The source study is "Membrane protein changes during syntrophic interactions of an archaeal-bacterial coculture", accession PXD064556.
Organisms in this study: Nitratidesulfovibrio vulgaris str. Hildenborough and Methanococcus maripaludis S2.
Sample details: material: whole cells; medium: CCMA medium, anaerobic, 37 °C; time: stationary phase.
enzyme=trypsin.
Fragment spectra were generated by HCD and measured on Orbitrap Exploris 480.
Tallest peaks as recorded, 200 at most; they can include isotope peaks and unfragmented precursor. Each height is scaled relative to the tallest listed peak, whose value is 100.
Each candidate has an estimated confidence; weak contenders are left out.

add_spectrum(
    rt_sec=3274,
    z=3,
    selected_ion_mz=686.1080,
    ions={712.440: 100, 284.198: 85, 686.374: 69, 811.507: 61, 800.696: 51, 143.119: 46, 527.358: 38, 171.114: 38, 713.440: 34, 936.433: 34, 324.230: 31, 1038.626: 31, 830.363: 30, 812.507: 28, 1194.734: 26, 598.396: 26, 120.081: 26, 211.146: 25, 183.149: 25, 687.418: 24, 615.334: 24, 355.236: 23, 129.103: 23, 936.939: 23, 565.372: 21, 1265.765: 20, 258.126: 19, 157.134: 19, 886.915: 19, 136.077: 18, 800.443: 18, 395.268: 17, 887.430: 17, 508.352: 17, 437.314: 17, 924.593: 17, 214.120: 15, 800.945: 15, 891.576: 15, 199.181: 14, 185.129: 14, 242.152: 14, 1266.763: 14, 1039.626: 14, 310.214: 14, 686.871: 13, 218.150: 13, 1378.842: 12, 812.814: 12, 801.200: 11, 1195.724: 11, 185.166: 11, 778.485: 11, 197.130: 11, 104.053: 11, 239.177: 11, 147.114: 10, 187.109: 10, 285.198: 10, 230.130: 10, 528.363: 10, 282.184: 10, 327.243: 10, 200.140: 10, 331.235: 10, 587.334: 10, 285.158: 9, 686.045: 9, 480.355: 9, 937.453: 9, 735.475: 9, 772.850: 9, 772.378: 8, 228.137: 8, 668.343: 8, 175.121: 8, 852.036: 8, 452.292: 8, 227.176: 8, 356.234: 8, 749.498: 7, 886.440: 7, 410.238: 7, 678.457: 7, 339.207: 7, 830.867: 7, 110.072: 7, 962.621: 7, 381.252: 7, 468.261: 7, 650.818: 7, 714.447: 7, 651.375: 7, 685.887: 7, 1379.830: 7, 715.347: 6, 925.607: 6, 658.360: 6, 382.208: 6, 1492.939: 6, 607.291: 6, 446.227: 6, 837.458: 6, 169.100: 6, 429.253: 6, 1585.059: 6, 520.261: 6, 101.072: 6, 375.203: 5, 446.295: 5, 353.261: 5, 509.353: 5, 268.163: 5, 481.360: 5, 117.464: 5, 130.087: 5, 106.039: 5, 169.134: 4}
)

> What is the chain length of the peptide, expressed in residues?
A total of 21 residues.

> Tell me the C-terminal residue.
Lysine (K).

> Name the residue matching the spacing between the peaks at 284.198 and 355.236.
Taking the difference yields 71.038, in agreement with alanine (A), residue mass 71.037.

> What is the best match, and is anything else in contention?
GILAPILLAGVNLVNAPVIAK, 99%

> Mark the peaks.
712.440: y7, 284.198: b3, 811.507: y8, 143.119: a2, 527.358: y5, 171.114: b2, 713.440: y7 M+1, 324.230: int PIL, 812.507: y8 M+1, 1194.734: y12, 598.396: y6, 355.236: b4, 129.103: y1-18, 565.372: b6, 1265.765: y13, 395.268: int ILAP, 508.352: int PILLA, 437.314: int PILL, 924.593: y9, 242.152: int LAG, 1266.763: y13 M+1, 310.214: int PVI, 218.150: y2, 1378.842: y14, 147.114: y1, 528.363: y5 M+1, 282.184: int LAP, 327.243: a4, 200.140: y2-18, 331.235: y3, 285.158: int VNA, 228.137: int AGV, 452.292: b5, 678.457: b7, 381.252: int APVI, 714.447: y7 M+2, 382.208: int VNAP, 509.353: int PILLA M+1, 130.087: y1-17

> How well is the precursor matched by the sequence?
The calculated value is m/z 686.1013, and the resulting error is +9.8 ppm.

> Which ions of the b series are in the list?
b2, b3, b4, b5, b6 and b7.

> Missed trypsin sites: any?
None were missed.